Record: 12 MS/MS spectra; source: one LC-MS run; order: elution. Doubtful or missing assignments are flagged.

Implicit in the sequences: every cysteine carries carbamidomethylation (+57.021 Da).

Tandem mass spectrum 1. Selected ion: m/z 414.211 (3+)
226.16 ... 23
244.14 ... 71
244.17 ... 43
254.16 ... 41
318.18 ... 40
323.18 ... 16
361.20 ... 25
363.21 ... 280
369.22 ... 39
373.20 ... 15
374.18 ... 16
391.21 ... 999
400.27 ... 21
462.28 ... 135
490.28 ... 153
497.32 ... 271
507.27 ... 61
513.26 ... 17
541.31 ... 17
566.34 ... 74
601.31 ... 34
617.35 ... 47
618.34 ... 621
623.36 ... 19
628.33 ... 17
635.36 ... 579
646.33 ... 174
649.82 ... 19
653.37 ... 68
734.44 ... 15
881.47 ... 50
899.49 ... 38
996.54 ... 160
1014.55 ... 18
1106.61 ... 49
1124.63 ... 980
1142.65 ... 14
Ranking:
1. RSFVSS[Phospho]PRPK (0.95)
Fragment assignments: 226.16 -> y2-H2O; 244.14 -> b2; 244.17 -> y2; 254.16 -> internal PR; 363.21 -> a3; 373.20 -> b3-H2O; 374.18 -> b3-NH3; 391.21 -> b3; 400.27 -> y3; 462.28 -> a4; 490.28 -> b4; 497.32 -> y4; 566.34 -> y5-H3PO4; 646.33 -> b6-H3PO4; 653.37 -> y6-H3PO4; 899.49 -> b8-H3PO4; 996.54 -> b9-H3PO4

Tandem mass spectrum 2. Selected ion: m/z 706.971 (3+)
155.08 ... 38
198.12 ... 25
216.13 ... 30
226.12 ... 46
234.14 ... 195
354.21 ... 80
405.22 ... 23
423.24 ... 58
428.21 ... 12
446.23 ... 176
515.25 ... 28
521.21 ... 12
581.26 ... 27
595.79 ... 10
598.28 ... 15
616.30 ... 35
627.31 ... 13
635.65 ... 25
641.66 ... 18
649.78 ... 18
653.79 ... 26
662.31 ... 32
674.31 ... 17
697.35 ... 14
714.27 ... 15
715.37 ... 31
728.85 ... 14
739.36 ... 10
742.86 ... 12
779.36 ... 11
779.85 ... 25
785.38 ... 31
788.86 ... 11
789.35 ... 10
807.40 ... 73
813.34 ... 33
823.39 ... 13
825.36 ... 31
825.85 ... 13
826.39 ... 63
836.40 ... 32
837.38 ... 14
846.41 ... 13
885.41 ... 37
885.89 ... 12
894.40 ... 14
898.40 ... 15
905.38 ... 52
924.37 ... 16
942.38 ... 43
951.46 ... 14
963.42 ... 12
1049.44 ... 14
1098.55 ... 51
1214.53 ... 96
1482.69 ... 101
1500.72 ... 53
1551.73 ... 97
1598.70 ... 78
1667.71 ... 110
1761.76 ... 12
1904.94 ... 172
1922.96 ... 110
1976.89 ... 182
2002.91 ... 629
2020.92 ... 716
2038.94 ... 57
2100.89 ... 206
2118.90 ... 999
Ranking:
1. GPAKS[Phospho]PTAN[Deamidated]GSKEVTS[Phospho]PDSK (0.90)
Fragment assignments: 155.08 -> b2; 198.12 -> a3; 216.13 -> y2-H2O; 226.12 -> b3; 234.14 -> y2; 354.21 -> b4; 423.24 -> b5-H3PO4; 428.21 -> y4-H2O; 446.23 -> y4; 515.25 -> y5-H3PO4; 521.21 -> b5; 616.30 -> y6-H3PO4; 653.79 -> b13++; 674.31 -> prec-H3PO4+++; 714.27 -> y6; 715.37 -> y7-H3PO4; 807.40 -> b9-H3PO4; 813.34 -> y7; 885.89 -> b17++; 894.40 -> b18-H3PO4++; 898.40 -> y17-H3PO4++; 905.38 -> b9; 924.37 -> y8-H2O; 942.38 -> y8; 951.46 -> b11-H3PO4; 1049.44 -> b11; 1214.53 -> y11; 1500.72 -> y15-H3PO4; 1598.70 -> y15; 1667.71 -> y16-H3PO4; 2118.90 -> prec

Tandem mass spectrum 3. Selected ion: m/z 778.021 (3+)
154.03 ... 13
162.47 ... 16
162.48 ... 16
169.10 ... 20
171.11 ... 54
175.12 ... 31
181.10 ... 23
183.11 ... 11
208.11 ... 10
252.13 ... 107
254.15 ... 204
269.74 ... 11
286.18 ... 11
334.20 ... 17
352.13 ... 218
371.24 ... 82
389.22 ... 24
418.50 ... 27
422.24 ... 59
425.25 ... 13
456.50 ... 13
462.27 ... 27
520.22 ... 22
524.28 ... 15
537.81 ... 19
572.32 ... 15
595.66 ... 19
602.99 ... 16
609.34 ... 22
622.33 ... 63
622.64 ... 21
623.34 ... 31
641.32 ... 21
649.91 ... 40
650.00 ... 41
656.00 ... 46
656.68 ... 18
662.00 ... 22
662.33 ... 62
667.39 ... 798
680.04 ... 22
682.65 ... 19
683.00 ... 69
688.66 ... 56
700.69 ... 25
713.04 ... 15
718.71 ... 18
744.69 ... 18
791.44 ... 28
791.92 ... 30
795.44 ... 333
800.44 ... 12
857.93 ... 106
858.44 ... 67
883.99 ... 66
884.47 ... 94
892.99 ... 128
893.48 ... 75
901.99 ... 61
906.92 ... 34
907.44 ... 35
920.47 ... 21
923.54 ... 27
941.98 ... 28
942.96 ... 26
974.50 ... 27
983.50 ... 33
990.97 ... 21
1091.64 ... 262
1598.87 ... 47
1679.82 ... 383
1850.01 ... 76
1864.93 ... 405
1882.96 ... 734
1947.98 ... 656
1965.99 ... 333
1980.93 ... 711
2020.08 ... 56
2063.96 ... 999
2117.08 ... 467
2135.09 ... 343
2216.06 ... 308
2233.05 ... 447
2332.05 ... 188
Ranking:
1. AVT[Phospho]PASS[Phospho]AKTS[Phospho]PAKQPAQPVR (0.30)
2. AVT[Phospho]PASSAKT[Phospho]S[Phospho]PAKQPAQPVR (0.25)
3. AVT[Phospho]PAS[Phospho]SAKTS[Phospho]PAKQPAQPVR (0.20)
4. AVT[Phospho]PASS[Phospho]AKT[Phospho]SPAKQPAQPVR (0.05)
Positional isomers that this scan does not fully resolve.
Fragment assignments for the leading candidate: 169.10 -> internal PA; 171.11 -> b2; 175.12 -> y1; 254.15 -> b3-H3PO4; 334.20 -> y6++; 352.13 -> b3; 371.24 -> y3; 422.24 -> b5-H3PO4; 425.25 -> internal PAKQ; 462.27 -> y8++; 520.22 -> b5; 537.81 -> y10-NH3++; 667.39 -> y6; 795.44 -> y7; 857.93 -> y16-H3PO4++; 906.92 -> y16++; 923.54 -> y8; 941.98 -> y18-H3PO4++; 990.97 -> y18++; 1091.64 -> y10; 1882.96 -> y18-H3PO4; 1980.93 -> y18; 2063.96 -> y19-H3PO4; 2332.05 -> prec

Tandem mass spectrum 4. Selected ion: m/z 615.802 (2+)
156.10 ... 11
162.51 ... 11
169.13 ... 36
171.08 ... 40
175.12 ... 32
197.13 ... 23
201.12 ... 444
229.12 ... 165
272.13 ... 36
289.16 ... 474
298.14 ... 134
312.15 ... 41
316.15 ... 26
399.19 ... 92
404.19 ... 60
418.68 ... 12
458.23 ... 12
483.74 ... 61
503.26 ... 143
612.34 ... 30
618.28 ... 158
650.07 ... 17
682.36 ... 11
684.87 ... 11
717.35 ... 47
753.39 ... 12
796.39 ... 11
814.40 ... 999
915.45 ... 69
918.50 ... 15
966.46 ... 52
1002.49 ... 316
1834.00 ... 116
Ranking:
1. DISTPVDVN[Deamidated]NR (0.99)
Fragment assignments: 169.13 -> internal PV-CO; 175.12 -> y1; 197.13 -> internal PV; 201.12 -> a2; 229.12 -> b2; 272.13 -> y2-NH3; 289.16 -> y2; 298.14 -> b3-H2O; 312.15 -> internal PVD; 316.15 -> b3; 399.19 -> b4-H2O; 404.19 -> y3; 458.23 -> y8++; 503.26 -> y4; 618.28 -> y5; 717.35 -> y6; 796.39 -> y7-H2O; 814.40 -> y7; 915.45 -> y8; 1002.49 -> y9

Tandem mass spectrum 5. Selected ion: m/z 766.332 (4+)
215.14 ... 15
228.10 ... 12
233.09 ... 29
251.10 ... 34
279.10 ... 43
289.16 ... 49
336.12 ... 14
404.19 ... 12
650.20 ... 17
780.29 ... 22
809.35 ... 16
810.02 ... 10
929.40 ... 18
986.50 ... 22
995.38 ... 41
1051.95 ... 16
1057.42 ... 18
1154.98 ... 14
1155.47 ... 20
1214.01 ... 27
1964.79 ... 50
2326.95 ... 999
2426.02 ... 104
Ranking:
1. YDGSTIVPAGHGSEYEEFKSQCTDDNR (0.90)
Fragment assignments: 215.14 -> internal TI; 251.10 -> a2; 279.10 -> b2; 289.16 -> y2; 336.12 -> b3; 404.19 -> y3; 780.29 -> y6; 809.35 -> y21+++; 995.38 -> y8; 1154.98 -> y20-H2O++; 1155.47 -> y20-NH3++; 1964.79 -> y16; 2326.95 -> y20; 2426.02 -> y21

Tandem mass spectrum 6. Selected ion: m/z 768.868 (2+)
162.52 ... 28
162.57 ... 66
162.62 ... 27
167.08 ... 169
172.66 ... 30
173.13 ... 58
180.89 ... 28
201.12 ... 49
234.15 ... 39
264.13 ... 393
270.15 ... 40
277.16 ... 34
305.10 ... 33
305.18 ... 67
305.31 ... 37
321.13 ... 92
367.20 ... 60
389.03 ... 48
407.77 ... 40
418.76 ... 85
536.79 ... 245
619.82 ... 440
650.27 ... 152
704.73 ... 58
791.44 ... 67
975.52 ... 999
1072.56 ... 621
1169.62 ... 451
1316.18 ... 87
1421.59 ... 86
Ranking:
1. SIS[Phospho]PPPSPEIFASK (0.99)
Fragment assignments: 173.13 -> a2; 201.12 -> b2; 234.15 -> y2; 270.15 -> b3-H3PO4; 305.18 -> y3; 367.20 -> b4-H3PO4; 536.79 -> y10++; 619.82 -> y12-H3PO4++; 791.44 -> y7; 975.52 -> y9; 1072.56 -> y10; 1169.62 -> y11

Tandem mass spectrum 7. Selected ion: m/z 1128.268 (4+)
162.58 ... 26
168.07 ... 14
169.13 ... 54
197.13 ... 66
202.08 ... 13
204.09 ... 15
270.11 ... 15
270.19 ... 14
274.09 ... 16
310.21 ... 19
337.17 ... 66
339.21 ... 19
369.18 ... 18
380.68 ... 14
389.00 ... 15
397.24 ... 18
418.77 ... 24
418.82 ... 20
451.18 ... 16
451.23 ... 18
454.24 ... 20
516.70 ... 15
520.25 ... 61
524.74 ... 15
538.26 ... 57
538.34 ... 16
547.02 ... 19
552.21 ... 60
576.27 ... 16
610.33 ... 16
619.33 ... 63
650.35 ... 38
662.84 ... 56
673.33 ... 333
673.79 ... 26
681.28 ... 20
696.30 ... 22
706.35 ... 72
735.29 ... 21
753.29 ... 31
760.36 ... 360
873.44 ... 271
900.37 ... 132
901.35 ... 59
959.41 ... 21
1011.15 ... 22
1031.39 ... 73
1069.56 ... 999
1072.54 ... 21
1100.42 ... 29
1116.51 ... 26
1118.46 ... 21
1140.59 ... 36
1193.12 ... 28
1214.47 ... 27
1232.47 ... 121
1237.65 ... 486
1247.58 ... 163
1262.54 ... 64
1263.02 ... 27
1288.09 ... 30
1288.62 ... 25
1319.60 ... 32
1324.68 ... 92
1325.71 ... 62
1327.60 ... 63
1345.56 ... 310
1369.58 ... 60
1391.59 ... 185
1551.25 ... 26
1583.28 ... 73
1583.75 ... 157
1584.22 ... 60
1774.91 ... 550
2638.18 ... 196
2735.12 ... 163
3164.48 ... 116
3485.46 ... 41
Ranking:
1. RLS[Phospho]DSNFMSNLPN[Deamidated]GYM[Oxidation]SDLQRPDPPQQSPAPVLSPGSQER (0.75)
2. RLS[Phospho]DSNFMSNLPNGYM[Oxidation]SDLQ[Deamidated]RPDPPQQSPAPVLSPGSQER (0.10)
Fragment assignments for the leading candidate: 169.13 -> internal PV-CO; 197.13 -> internal PV; 202.08 -> internal SN; 270.11 -> internal PN[Deamidated]G; 270.19 -> b2; 310.21 -> internal PVL; 337.17 -> y6++; 339.21 -> b3-H3PO4; 380.68 -> y7++; 397.24 -> internal PVLS; 454.24 -> b4-H3PO4; 538.26 -> internal PPQQS; 552.21 -> b4; 576.27 -> y5; 610.33 -> y12-H2O++; 619.33 -> y12++; 662.84 -> y13++; 673.33 -> y6; 735.29 -> b6-H2O; 753.29 -> b6; 760.36 -> y7; 873.44 -> y8; 900.37 -> b7; 1031.39 -> b8; 1069.56 -> y10; 1100.42 -> b9-H2O; 1140.59 -> y11; 1214.47 -> b10-H2O; 1232.47 -> b10; 1237.65 -> y12; 1247.58 -> b11-H3PO4; 1262.54 -> b21++; 1319.60 -> b23-H3PO4++; 1324.68 -> y13; 1345.56 -> b11; 1774.91 -> y17; 2638.18 -> b23-H3PO4

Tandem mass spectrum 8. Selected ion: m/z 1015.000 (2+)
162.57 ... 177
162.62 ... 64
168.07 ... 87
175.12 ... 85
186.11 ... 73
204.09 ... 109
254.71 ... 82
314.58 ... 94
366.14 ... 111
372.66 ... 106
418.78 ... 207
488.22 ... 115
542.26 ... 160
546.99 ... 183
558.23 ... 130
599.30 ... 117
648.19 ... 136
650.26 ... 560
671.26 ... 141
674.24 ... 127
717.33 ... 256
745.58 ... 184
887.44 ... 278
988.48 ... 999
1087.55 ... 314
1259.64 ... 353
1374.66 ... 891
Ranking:
1. N[Deamidated]GLQQLDTAVTGLNQGQDR (0.85)
Fragment assignments: 175.12 -> y1; 542.26 -> b5; 717.33 -> y6; 887.44 -> y8; 988.48 -> y9; 1087.55 -> y10; 1259.64 -> y12; 1374.66 -> y13

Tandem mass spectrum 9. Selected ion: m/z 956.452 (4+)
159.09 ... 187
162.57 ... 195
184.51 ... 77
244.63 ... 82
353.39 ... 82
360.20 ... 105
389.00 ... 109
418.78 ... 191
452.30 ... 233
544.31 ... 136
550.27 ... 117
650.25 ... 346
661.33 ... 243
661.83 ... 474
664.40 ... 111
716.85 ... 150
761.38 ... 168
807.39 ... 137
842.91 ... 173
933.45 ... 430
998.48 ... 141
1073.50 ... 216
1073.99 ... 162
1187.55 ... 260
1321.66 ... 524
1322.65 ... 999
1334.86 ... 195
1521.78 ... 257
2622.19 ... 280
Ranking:
1. RLS[Phospho]LPNTAWGSGGAGGLEM[Oxidation]SVYAQPGEEDHLLAANR via the M+2 peak (0.50)
2. RLS[Phospho]LPNTAWGSGGAGGLEM[Oxidation]SVYAQ[Deamidated]PGEEDHLLAANR via the M+1 peak (0.05)
Deamidation and a 13C precursor both add about 1 Da.
Fragment assignments for the leading candidate: 159.09 -> immonium W; 360.20 -> y3; 452.30 -> b4-H3PO4; 544.31 -> y5; 550.27 -> b4; 661.33 -> y12++; 661.83 -> y12++ isotope; 716.85 -> y13-NH3++; 761.38 -> b6; 933.45 -> b8; 1073.50 -> y19++; 1321.66 -> y12

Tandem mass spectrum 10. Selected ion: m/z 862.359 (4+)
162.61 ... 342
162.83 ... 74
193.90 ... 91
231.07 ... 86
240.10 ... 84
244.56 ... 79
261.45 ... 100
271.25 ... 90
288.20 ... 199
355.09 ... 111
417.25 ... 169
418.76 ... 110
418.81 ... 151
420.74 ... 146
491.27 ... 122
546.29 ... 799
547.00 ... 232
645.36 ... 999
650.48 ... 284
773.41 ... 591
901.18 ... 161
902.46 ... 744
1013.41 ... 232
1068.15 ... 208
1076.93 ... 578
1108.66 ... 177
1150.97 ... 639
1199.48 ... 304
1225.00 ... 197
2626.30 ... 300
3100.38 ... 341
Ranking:
1. S[Phospho]DDDEEVVHVDRDHFMDEFFEQVEEIR (0.90)
Fragment assignments: 288.20 -> y2; 417.25 -> y3; 546.29 -> y4; 645.36 -> y5; 773.41 -> y6; 902.46 -> y7; 1076.93 -> b18-H3PO4++

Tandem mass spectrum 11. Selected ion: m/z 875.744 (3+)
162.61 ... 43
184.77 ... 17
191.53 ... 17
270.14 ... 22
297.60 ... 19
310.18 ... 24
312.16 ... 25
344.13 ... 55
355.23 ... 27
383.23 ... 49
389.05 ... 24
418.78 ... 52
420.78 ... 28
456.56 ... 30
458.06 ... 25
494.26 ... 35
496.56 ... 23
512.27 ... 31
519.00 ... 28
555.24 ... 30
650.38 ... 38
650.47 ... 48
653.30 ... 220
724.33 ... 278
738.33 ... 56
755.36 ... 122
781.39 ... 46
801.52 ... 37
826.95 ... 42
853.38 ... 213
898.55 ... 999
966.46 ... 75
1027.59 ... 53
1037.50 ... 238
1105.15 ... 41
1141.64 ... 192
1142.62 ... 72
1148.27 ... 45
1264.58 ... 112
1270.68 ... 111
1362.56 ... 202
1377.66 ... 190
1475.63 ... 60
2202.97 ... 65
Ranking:
1. LSNEHVTES[Phospho]VADLLALEAPMDYK (0.60)
2. LSNEHVT[Phospho]ESVADLLALEAPMDYK (0.15)
3. LS[Phospho]NEHVTESVADLLALEAPMDYK (0.10)
Positional isomers that this scan does not fully resolve.
Fragment assignments for the leading candidate: 310.18 -> y2; 344.13 -> internal PMD; 653.30 -> y5; 724.33 -> y6; 738.33 -> b13++; 781.39 -> b7; 853.38 -> y7; 966.46 -> y8; 1037.50 -> y9; 1264.58 -> b12-H3PO4; 1362.56 -> b12; 1377.66 -> b13-H3PO4; 1475.63 -> b13

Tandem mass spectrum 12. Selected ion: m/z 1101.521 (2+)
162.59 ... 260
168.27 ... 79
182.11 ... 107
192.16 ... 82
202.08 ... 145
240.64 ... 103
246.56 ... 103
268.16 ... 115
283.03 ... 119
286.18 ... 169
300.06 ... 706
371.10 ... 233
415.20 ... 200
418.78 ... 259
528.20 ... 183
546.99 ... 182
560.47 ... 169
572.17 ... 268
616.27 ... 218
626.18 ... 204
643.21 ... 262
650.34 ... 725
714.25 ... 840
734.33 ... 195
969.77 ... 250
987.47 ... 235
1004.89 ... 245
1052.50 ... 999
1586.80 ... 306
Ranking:
1. LATLQSVFEELSGIAASNANS[Phospho] (0.90)
Fragment assignments: 202.08 -> y2-H3PO4; 268.16 -> b3-H2O; 283.03 -> y2-NH3; 286.18 -> b3; 300.06 -> y2; 371.10 -> y3; 572.17 -> y5; 616.27 -> y7-H3PO4; 626.18 -> y6-NH3; 643.21 -> y6; 714.25 -> y7

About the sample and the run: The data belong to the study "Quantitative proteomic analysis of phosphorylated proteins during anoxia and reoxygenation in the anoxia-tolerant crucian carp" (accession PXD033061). The sample was prepared from Carassius carassius. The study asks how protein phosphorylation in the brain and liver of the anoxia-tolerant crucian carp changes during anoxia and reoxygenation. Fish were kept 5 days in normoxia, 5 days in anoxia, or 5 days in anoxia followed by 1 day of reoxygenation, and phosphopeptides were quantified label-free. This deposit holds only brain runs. Brain tissue lysed, acetone-precipitated, reduced, alkylated and trypsin-digested; phosphopeptides enriched on TiO2; nano-LC C18 50 cm, 180 min gradient; Q Exactive data-dependent top-10 HCD, label-free quantitation. The sample: material: brain; extract: phosphopeptides (TiO2 enrichment). Protein cleavage by trypsin. The instrument used was Q Exactive.